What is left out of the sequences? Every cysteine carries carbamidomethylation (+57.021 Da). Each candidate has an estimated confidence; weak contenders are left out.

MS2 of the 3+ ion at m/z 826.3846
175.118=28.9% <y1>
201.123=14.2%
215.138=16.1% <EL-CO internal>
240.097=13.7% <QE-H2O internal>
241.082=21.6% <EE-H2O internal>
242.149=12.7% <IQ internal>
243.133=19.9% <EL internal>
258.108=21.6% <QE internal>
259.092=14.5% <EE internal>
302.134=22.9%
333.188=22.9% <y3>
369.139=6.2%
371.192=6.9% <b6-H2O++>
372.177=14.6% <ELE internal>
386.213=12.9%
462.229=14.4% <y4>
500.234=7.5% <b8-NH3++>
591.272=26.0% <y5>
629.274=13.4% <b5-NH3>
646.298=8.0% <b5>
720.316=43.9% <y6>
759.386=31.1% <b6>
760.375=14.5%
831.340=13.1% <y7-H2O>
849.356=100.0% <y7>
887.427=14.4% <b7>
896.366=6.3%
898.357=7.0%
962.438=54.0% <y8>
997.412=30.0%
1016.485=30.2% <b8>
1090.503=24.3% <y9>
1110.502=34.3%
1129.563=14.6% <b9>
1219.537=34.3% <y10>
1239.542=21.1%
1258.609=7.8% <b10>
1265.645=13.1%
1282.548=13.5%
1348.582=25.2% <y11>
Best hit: KM[Oxidation]QQNIQELEEQLEEEESAR, 99%
PTMs: oxidation on M2
Chemical formula: C100H165N29O42S
Precursor mass error: -2.7 ppm
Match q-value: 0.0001
Organism: Mus musculus
Residues the ladder does not order: K1-N5, S18-A19

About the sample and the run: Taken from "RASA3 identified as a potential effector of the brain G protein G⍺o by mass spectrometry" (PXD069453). The biological source of the sample is Mus musculus. Sample details: material: whole brain lysate immunoprecipitate; treatment: anti-Gαo IP, GTPγS; dose: 100 µM nucleotide; extract: gel plug in-gel tryptic digest. The digesting enzyme was trypsin. Acquired on Q Exactive Plus.